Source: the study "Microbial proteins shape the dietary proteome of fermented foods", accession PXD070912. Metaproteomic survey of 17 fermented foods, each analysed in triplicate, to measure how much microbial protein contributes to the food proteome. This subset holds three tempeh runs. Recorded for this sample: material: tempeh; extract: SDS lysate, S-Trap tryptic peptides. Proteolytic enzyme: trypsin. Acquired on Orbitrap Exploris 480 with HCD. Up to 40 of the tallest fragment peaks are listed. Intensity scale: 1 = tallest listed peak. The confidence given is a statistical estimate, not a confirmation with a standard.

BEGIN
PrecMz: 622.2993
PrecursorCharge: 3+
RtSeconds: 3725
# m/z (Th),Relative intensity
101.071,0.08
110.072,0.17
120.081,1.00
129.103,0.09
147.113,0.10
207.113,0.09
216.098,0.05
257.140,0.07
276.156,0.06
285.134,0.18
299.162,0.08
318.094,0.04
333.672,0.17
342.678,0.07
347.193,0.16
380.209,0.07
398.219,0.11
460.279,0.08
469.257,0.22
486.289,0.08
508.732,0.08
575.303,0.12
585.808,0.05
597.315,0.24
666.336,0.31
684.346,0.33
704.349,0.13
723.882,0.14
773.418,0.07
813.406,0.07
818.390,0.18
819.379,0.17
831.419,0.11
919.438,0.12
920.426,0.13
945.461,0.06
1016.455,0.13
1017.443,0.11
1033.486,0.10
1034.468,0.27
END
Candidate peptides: {"HFLAQSFNTN[Deamidated]EDIAEK": 0.70, "HFLAQSFNTNEDIAEK with an M+1 precursor": 0.25}
The 1 Da shift has two readings: isotope or deamidation.
Interpreted peaks, taking the likeliest candidate: {"y1": 147.113, "y2": 276.156, "y3": 347.193, "y4": 460.279, "y5": 575.303, "y6": 704.349, "y7": 819.379, "y8": 920.426, "y9": 1034.468, "b2": 285.134, "b3": 398.219, "b4": 469.257, "b5": 597.315, "b5(2+)": 299.162, "b6": 684.346, "b6(2+)": 342.678, "b7": 831.419, "b8": 945.461, "y1-18": 129.103, "y9-18": 1016.455, "y9-17": 1017.443, "y9-18(2+)": 508.732, "b3-18": 380.209, "b6-18": 666.336, "b6-18(2+)": 333.672, "b7-18": 813.406, "a2": 257.140, "QS internal": 216.098, "immonium Q": 101.071, "immonium H": 110.072, "immonium F": 120.081}